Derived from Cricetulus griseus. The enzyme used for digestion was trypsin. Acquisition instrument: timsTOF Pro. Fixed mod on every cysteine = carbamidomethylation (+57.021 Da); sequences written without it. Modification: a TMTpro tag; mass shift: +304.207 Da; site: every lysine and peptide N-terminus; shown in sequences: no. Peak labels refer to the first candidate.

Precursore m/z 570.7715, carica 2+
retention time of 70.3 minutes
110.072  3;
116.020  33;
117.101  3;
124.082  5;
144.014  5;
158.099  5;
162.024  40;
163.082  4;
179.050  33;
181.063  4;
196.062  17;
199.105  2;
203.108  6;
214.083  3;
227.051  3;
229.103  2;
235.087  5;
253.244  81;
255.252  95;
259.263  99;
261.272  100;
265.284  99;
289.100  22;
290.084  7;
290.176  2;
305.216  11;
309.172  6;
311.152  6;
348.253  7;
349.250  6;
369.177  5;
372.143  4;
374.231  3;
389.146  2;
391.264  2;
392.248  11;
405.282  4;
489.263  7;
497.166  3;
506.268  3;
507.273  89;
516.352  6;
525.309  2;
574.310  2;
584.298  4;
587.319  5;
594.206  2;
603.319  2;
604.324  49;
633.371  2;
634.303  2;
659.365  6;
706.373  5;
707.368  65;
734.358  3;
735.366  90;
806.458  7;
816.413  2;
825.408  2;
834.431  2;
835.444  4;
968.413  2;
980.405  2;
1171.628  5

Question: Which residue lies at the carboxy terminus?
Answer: Cysteine, symbol C.

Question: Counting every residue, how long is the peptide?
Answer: The peptide is 7 residues long.

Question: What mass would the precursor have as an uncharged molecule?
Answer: A neutral mass of 1139.528 Da follows from (m/z − 1.00728) × 2.

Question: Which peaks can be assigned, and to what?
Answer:
179.050: y1 +C
392.248: b1 +S
507.273: b2 +D
604.324: b3 +P
735.366: b4 +M
834.431: b5 +V
290.084: y2-NH3
389.146: y3-NH3
489.263: b2-H2O
816.413: b5-H2O
707.368: a4
305.216: tag ion

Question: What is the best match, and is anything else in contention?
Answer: SDPMVQC
Conf.: near certain